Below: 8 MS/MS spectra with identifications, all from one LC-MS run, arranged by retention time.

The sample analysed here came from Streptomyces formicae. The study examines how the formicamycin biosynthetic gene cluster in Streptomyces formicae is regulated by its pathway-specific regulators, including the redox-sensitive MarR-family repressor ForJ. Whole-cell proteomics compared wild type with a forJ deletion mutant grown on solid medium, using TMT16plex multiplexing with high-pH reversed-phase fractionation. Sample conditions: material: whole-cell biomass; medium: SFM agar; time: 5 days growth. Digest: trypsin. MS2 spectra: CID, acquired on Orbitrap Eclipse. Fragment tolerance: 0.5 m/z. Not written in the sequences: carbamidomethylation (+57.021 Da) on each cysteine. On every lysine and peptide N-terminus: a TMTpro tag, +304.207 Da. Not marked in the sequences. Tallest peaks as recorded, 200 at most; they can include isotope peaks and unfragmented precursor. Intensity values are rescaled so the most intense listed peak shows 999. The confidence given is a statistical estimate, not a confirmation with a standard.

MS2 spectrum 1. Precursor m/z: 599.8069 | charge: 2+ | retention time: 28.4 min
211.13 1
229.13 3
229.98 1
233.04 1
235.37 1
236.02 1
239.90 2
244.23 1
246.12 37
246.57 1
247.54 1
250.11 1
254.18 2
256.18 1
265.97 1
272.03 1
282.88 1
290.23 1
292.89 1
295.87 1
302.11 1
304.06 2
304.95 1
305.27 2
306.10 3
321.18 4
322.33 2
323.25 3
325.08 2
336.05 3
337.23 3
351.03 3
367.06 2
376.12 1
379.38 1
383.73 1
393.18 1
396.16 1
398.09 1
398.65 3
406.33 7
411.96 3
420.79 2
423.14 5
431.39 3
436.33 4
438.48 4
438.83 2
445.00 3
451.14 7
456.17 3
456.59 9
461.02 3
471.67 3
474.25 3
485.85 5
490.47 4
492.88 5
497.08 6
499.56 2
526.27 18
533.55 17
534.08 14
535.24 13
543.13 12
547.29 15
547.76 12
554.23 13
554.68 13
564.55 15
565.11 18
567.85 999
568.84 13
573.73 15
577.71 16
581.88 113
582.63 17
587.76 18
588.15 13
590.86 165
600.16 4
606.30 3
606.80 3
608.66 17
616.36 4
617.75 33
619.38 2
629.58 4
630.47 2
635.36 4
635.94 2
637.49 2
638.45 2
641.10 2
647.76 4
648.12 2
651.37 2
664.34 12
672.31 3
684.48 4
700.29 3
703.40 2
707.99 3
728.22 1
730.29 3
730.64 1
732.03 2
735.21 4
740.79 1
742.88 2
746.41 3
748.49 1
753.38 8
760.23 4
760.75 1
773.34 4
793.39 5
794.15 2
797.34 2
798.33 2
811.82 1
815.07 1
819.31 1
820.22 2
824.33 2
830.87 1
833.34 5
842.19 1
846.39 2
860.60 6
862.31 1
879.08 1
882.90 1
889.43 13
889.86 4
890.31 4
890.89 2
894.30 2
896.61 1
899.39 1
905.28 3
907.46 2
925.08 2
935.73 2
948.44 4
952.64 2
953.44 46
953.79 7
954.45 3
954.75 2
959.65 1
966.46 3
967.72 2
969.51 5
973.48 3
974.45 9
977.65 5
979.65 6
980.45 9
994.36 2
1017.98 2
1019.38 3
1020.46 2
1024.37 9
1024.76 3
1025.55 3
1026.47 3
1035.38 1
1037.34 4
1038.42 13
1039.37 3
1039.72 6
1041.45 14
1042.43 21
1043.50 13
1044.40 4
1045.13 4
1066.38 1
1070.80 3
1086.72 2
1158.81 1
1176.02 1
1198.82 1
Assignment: TEAM[Oxidation]AEAR
Assignment confidence: very likely, 90%
Mass error: +0.7 ppm
Protein match: Translation initiation factor IF-3 (infC, A0ABY3WPP9)
Identified fragments:
246.12	y2
590.86	p-H2O++
953.44	b6

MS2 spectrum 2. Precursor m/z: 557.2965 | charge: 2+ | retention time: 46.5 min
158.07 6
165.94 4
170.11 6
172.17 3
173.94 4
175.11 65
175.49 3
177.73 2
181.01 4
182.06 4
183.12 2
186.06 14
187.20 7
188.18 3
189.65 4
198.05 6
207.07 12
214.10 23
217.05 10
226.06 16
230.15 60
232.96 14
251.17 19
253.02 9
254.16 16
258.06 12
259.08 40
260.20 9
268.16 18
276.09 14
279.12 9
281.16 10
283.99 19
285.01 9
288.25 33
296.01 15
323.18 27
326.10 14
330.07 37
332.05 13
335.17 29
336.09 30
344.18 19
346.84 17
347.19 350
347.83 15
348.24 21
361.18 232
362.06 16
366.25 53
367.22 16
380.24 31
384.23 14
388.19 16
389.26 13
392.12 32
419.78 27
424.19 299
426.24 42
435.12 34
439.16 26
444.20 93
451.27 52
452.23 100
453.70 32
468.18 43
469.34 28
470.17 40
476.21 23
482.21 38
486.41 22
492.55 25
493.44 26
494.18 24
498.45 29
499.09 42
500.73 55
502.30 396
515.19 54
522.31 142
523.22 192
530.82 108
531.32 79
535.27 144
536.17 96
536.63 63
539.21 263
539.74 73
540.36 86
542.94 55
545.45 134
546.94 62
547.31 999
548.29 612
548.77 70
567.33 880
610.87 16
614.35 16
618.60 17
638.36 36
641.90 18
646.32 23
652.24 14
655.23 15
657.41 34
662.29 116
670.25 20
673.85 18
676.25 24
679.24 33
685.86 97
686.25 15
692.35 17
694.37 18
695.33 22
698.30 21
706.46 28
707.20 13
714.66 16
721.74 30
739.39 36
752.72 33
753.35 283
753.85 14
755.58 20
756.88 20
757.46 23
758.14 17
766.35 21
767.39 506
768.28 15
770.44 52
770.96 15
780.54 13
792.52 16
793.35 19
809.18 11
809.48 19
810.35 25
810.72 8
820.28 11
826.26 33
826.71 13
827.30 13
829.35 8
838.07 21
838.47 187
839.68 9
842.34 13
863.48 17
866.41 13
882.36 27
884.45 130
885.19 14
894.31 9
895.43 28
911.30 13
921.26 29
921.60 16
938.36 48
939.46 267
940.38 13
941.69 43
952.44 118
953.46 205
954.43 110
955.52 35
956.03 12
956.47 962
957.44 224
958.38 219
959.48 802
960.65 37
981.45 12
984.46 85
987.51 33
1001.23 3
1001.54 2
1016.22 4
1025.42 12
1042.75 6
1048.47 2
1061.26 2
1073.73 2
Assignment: FDAEATR
Assignment confidence: near certain, 99%
Mass error: -0.2 ppm
Protein match: DUF3291 domain-containing protein (KY5_6756, A0A291QJX6)
Identified fragments:
175.11	y1
347.19	y3
424.19	a1
452.23	b1
476.21	y4
539.21	a2
547.31	y5
567.33	b2
638.36	b3
662.29	y6
739.39	a4
767.39	b4
768.28	b4 isotope
838.47	b5
939.46	b6
940.38	b6 isotope

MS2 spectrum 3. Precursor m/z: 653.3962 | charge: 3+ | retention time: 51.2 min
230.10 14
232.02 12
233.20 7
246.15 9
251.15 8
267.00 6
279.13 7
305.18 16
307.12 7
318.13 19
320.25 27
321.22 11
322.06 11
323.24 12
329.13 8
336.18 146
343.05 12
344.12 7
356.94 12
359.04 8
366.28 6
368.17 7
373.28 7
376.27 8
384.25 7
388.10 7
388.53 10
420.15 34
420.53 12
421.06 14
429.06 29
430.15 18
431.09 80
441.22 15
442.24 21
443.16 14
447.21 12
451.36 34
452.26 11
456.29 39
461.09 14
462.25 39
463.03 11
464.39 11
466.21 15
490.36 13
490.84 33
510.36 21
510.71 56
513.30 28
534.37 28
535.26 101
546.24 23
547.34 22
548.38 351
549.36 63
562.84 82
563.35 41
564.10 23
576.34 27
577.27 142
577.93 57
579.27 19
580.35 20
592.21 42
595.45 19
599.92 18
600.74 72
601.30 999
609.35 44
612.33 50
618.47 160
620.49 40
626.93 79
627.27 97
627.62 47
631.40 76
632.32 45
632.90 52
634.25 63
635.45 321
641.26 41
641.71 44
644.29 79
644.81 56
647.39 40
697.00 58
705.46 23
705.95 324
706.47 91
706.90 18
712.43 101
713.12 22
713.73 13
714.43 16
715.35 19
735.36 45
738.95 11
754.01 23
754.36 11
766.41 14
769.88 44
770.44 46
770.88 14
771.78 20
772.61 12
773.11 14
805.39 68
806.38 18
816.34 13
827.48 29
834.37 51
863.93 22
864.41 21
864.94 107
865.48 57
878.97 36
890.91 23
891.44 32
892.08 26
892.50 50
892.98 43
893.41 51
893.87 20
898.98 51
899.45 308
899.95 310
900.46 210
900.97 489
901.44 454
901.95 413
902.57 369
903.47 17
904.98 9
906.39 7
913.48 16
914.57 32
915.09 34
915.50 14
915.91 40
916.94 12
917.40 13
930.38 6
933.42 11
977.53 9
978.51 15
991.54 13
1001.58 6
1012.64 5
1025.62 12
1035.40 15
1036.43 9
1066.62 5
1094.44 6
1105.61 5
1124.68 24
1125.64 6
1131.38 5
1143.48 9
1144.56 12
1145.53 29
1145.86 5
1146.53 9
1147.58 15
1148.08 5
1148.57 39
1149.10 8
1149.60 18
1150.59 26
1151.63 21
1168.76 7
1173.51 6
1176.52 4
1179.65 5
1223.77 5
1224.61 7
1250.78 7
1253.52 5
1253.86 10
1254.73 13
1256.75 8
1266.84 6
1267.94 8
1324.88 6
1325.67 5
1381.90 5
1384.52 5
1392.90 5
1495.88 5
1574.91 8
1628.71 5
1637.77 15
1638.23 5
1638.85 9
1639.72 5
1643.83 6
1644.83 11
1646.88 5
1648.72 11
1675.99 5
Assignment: DDVTVGSKPK
Assignment confidence: very likely, 90%
Mass error: +0.1 ppm
Protein match: Cell division protein FtsK (KY5_5878, A0A291QHA4)
Identified fragments:
420.15	b1
451.36	y1
452.26	y1 isotope
535.26	b2
548.38	y2
549.36	y2 isotope
562.84	y5++
612.33	y6++
634.25	b3
705.95	b8++
712.43	y8++
735.36	b4
769.88	y9++
834.37	b5
891.44	b6
1124.68	y5
1125.64	y5 isotope

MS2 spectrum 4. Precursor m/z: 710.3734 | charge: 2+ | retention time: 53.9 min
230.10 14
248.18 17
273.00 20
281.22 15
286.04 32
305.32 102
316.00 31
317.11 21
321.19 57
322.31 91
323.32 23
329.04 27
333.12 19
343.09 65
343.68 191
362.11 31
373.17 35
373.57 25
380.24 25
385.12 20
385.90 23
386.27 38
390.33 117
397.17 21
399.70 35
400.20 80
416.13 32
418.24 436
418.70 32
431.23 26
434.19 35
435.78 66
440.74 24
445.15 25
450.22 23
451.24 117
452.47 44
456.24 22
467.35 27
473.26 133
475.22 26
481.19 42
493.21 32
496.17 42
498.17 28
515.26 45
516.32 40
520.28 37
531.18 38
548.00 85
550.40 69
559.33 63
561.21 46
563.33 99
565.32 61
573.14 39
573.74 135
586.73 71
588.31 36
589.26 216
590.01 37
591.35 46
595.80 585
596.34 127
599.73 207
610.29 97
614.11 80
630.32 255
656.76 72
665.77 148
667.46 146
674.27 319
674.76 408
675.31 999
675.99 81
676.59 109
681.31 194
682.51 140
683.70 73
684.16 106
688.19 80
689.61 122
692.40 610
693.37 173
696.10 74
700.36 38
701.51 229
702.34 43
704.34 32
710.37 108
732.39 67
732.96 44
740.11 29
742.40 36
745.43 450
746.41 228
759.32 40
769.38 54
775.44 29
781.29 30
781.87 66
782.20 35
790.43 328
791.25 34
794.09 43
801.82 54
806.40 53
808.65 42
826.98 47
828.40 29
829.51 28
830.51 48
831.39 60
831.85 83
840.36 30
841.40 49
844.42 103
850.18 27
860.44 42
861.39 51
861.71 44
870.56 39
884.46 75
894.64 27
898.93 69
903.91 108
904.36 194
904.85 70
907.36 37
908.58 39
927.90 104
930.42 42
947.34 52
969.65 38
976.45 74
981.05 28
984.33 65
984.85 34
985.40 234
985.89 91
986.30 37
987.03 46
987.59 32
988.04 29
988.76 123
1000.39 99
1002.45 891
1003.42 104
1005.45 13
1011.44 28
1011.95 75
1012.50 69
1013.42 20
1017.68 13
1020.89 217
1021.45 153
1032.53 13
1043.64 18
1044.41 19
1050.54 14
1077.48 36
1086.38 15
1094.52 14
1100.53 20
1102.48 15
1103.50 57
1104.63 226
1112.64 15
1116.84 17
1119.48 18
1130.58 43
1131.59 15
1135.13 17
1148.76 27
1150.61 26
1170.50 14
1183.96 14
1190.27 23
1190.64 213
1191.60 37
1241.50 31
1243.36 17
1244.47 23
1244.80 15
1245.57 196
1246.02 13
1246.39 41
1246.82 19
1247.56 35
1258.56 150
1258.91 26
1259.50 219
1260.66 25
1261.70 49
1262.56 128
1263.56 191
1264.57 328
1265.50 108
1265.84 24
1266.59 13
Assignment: LPDDVTGQDR
Assignment confidence: near certain, 99%
Mass error: -0.3 ppm
Protein match: Putative large multi-functional protein (KY5_0679, A0A291Q2I4)
Identified fragments:
390.33	a1
400.20	y3-H2O
418.24	b1 or y3
475.22	y4
515.26	b2
630.32	b3
675.31	y6
701.51	p-H2O++
745.43	b4
746.41	b4 isotope
790.43	y7
791.25	y7 isotope
844.42	b5
985.40	y9-NH3
1002.45	y9
1003.42	y9 isotope
1130.58	b8
1131.59	b8 isotope
1245.57	b9

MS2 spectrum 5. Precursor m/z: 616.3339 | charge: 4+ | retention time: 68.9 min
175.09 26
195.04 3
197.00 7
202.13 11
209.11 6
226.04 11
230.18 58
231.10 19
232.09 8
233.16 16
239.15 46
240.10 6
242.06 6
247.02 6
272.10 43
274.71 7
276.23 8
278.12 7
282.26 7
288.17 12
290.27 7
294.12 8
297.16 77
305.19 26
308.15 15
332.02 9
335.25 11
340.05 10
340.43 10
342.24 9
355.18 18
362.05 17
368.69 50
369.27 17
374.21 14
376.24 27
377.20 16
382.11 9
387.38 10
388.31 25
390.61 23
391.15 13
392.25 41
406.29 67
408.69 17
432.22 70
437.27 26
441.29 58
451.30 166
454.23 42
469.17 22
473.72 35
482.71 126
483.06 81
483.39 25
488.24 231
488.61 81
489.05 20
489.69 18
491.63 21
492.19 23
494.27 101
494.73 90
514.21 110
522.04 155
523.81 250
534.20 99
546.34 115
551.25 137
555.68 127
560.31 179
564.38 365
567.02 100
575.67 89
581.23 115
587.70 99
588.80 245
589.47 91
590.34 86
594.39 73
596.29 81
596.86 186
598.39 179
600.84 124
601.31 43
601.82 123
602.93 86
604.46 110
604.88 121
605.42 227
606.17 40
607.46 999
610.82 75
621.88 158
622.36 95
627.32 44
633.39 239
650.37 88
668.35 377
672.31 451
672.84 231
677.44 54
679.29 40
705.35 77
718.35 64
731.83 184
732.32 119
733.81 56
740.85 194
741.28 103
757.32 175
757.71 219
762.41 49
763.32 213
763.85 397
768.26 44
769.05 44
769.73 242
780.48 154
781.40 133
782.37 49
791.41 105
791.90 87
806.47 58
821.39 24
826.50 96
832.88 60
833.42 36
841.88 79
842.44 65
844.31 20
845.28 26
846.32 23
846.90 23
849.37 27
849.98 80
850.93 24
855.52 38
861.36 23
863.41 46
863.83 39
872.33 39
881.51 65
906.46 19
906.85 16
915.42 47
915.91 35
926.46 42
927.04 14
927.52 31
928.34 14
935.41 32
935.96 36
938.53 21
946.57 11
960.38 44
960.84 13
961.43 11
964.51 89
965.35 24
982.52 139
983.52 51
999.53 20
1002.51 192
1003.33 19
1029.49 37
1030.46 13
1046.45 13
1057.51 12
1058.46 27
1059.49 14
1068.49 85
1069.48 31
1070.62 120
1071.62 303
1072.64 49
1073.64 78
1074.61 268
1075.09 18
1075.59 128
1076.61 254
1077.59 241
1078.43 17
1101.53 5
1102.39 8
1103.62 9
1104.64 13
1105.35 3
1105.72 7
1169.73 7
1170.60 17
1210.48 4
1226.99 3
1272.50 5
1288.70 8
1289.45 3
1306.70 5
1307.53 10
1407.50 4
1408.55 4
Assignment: AGTVFTTHTPVPAGIDRFDR
Assignment confidence: near certain, 99%
Mass error: +1.1 ppm
Protein match: glycogen phosphorylase (KY5_5584, A0A291QG66)
Identified fragments:
175.09	y1
272.10	y2-H2O
376.24	b1
437.27	y3
523.81	y9++
534.20	b3
560.31	b8++
564.38	y10-H2O++
621.88	y11++
633.39	b4
650.37	b10-H2O++
672.31	y12++
740.85	y13++
757.71	b12++
762.41	b5-H2O
763.85	b19+++
780.48	b5
791.41	y14++
881.51	b6
964.51	b7-H2O
965.35	b7-H2O isotope
982.52	b7
983.52	b7 isotope

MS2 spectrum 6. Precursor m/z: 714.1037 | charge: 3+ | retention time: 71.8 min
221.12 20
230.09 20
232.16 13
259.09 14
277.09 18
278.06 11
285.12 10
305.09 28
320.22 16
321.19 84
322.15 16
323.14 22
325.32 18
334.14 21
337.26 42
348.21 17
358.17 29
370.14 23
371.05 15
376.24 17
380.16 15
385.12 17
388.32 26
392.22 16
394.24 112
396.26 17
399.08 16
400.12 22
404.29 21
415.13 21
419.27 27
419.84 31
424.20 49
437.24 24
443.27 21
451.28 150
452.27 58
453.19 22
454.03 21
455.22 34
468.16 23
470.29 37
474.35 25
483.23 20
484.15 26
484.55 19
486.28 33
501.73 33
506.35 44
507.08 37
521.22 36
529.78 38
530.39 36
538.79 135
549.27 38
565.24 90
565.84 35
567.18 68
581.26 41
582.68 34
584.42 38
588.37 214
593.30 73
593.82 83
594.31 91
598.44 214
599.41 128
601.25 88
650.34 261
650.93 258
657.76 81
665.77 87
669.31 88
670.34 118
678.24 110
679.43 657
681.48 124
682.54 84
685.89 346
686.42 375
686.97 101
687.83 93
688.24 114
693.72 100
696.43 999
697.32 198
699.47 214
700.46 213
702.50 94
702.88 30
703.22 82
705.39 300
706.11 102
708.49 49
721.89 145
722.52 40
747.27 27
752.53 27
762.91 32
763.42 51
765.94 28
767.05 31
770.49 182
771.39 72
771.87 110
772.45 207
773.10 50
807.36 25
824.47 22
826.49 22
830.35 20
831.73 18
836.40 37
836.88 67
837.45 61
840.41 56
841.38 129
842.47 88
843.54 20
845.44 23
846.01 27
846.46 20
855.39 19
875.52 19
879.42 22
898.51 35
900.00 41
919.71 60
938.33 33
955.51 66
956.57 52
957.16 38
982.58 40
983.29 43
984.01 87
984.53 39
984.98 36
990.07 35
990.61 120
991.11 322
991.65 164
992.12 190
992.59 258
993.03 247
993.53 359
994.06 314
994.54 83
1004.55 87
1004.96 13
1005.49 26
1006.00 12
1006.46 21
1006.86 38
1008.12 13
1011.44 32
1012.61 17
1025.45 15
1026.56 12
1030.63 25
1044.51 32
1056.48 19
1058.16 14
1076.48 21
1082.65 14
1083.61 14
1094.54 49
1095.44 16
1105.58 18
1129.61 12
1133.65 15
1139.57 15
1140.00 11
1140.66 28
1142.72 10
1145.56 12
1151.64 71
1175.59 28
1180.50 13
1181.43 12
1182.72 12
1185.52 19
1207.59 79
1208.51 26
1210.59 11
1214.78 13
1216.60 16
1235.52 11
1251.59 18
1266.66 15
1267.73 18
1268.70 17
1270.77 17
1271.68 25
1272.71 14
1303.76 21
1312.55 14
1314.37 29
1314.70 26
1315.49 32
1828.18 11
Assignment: KTYGAGLAATFK
Assignment confidence: near certain, 99%
Mass error: +0.9 ppm
Protein match: Branched-chain amino acid ABC transporter, amino acid-binding protein (KY5_1964, A0A291Q5U5)
Identified fragments:
419.84	b2++
451.28	y1
452.27	y1 isotope
506.35	y7++
565.24	b5++
594.31	b6++
598.44	y2
650.34	b7++
681.48	y3-H2O
686.42	b8++
699.47	y3
702.50	y11++
721.89	b9++
752.53	y4-H2O
770.49	y4
771.39	y4 isotope
772.45	b10++
824.47	y5-NH3
841.38	y5
842.47	y5 isotope

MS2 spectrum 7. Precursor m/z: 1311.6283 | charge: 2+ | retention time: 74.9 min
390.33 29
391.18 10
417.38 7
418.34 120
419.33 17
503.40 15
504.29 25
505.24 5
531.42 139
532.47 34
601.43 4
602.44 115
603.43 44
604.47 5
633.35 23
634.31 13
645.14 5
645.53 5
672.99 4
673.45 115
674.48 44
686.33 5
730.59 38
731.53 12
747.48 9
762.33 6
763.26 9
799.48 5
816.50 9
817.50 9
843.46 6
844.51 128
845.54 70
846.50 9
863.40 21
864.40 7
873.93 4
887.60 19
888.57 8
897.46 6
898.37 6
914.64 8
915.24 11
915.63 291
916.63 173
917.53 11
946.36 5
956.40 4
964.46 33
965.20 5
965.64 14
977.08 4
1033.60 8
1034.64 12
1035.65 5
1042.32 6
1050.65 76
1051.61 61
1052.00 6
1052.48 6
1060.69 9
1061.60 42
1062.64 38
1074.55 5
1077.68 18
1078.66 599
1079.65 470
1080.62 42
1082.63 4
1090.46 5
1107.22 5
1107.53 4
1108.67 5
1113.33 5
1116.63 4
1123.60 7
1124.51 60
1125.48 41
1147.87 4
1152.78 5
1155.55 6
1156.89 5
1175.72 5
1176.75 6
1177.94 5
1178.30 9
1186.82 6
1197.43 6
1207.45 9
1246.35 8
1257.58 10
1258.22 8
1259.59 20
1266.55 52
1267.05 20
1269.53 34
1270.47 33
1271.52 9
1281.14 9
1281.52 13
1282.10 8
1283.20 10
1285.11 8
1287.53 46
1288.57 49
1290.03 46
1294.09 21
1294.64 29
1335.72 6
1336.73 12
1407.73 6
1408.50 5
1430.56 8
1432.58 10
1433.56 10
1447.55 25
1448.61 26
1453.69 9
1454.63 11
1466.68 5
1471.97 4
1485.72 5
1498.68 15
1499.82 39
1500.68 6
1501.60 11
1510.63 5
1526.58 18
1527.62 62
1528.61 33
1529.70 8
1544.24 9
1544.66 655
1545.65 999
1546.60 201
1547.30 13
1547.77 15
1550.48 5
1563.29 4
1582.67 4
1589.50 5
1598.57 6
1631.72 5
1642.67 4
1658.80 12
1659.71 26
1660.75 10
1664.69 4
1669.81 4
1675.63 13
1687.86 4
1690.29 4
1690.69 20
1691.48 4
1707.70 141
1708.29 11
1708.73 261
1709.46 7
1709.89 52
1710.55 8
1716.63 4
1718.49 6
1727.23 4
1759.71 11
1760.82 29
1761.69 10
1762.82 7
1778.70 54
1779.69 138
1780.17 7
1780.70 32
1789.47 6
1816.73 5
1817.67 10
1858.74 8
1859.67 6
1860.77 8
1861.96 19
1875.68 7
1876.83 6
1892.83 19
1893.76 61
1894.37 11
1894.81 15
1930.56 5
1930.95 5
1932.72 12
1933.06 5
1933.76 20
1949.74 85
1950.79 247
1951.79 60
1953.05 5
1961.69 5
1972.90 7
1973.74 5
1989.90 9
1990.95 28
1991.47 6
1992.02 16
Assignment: LIAAGNAYPCYCTTEELDTR
Assignment confidence: near certain, 99%
Mass error: -0.2 ppm
Protein match: Glutamate--tRNA ligase (gltX, A0A291QH24)
Identified fragments:
390.33	a1
418.34	b1
419.33	b1 isotope
504.29	y4
505.24	y4 isotope
531.42	b2
532.47	b2 isotope
602.44	b3
603.43	b3 isotope
633.35	y5
673.45	b4
674.48	b4 isotope
730.59	b5
731.53	b5 isotope
844.51	b6
845.54	b6 isotope
863.40	y7
864.40	y7 isotope
915.63	b7
916.63	b7 isotope
964.46	y8
1050.65	a8
1061.60	b8-NH3
1078.66	b8
1079.65	b8 isotope
1124.51	y9
1125.48	y9 isotope
1269.53	y10-H2O
1287.53	y10
1447.55	y11
1448.61	y11 isotope
1527.62	y12-NH3
1528.61	y12-NH3 isotope
1544.66	y12
1707.70	y13
1760.82	y14-H2O
1778.70	y14
1949.74	y16

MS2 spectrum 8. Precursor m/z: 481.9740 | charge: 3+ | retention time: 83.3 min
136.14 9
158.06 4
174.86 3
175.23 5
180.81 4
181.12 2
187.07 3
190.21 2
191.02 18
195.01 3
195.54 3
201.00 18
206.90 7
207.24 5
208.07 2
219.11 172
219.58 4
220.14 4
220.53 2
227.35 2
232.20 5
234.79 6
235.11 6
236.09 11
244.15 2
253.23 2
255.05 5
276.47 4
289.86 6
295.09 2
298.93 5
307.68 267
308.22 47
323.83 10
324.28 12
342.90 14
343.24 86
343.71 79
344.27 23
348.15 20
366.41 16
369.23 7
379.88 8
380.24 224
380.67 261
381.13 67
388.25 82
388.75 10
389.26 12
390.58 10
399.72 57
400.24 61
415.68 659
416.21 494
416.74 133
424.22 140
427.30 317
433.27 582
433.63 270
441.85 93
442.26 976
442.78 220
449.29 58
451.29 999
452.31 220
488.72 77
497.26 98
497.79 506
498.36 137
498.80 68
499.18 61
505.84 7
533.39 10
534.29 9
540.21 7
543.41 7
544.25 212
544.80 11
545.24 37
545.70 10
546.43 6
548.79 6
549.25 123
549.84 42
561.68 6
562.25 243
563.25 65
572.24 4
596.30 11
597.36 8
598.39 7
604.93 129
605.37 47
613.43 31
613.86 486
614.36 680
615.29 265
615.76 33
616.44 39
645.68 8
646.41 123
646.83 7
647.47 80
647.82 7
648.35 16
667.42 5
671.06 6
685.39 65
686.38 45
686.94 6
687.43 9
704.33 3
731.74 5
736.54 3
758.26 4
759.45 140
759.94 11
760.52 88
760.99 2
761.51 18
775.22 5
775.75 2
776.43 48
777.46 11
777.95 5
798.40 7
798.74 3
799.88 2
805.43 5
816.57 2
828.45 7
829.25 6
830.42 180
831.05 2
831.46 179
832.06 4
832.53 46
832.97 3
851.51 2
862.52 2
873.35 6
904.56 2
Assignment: DLLLAYK
Assignment confidence: near certain, 99%
Mass error: +0.5 ppm
Protein match: Pyruvate dehydrogenase E1 component (KY5_2447, A0A291Q7I9)
Identified fragments:
307.68	y2++
343.24	y3++
380.67	b4++
399.72	y4++
415.68	b5++
433.27	y1-H2O
451.29	y1
452.31	y1 isotope
497.79	b6++
614.36	y2
615.29	y2 isotope
646.41	b3
685.39	y3
759.45	b4
830.42	b5